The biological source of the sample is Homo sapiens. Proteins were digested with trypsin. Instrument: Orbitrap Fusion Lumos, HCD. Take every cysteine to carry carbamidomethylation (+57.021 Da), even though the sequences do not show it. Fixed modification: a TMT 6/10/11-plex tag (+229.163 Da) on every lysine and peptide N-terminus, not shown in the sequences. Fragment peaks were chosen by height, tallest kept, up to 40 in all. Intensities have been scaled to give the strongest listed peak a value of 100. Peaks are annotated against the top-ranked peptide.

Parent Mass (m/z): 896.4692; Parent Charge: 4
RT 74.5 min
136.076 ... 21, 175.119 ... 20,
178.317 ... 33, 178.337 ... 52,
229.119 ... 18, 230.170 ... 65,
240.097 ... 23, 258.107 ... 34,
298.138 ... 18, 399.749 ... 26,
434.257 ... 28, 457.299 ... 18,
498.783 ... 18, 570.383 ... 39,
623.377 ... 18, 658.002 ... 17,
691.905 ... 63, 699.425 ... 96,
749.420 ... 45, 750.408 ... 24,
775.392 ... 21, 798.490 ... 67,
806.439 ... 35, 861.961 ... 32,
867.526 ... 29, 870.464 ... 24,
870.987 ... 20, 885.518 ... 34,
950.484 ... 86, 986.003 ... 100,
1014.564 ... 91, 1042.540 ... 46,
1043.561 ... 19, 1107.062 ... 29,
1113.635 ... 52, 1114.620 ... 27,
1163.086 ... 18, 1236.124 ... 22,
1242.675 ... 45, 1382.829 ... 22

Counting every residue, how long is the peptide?
The peptide has 27 residues.

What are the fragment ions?
175.119: y1 +R
623.377: y9++
691.905: y10++ +H
749.420: y11++ +D
806.439: y12++ +N
870.464: y13++ +Q
950.484: y14++ +C
986.003: y15++ +A
1042.540: y16++ +L
1107.062: y17++ +E
457.299: b2 +NL
570.383: b3 +L
699.425: b4 +E
798.490: b5 +V
885.518: b6 +S
1014.564: b7 +E
1113.635: b8 +V
1242.675: b9 +E
861.961: y13-NH3++
229.119: EV internal
240.097: EQ-H2O internal
258.107: EQ internal
230.170: cleaved tag

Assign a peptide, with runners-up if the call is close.
NLLEVSEVEQELACQNDHSSALQNIKR [high, 99%]

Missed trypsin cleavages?
Missed after K26; count 1.

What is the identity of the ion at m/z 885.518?
m/z 885.518 represents b6, namely the first 6 residues (NLLEVS), charge 1+.